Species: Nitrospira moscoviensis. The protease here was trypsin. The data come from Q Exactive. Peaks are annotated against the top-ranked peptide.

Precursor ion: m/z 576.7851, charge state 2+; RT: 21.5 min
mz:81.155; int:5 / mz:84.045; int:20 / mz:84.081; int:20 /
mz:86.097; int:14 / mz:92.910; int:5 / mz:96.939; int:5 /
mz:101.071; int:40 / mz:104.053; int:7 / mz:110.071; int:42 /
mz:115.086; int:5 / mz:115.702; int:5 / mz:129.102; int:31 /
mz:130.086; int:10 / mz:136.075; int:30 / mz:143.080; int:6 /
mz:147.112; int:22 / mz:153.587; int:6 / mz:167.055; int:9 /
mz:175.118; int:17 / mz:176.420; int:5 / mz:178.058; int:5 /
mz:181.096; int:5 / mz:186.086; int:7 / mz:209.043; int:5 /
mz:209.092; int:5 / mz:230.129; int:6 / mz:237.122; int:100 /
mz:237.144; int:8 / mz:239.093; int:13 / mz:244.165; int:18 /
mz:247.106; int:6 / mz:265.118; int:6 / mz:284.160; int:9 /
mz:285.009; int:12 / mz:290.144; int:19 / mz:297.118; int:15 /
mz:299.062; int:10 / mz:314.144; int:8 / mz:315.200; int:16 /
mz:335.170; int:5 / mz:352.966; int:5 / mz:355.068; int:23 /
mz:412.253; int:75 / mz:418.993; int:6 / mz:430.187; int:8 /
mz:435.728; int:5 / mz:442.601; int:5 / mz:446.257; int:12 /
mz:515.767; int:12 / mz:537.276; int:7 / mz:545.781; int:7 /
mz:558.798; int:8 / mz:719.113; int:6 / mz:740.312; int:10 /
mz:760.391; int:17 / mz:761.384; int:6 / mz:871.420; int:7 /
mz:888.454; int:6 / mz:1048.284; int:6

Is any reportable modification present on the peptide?
Nope.

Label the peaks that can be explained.
147.112  y1
315.200  y3
412.253  y4
760.391  y7
888.454  y8
265.118  b2
129.102  y1-H2O
130.086  y1-NH3
871.420  y8-NH3
247.106  b2-H2O
237.122  a2
314.144  internal QGQ
84.045  Q-NH3 immonium
84.081  K-NH3 immonium
101.071  Q immonium
136.075  Y immonium

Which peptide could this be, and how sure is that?
1) TYQGQYPPAK, 0.99

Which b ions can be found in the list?
b2.

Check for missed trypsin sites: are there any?
It has none.

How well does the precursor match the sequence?
Theory gives m/z 576.7878; the error is then -4.7 ppm.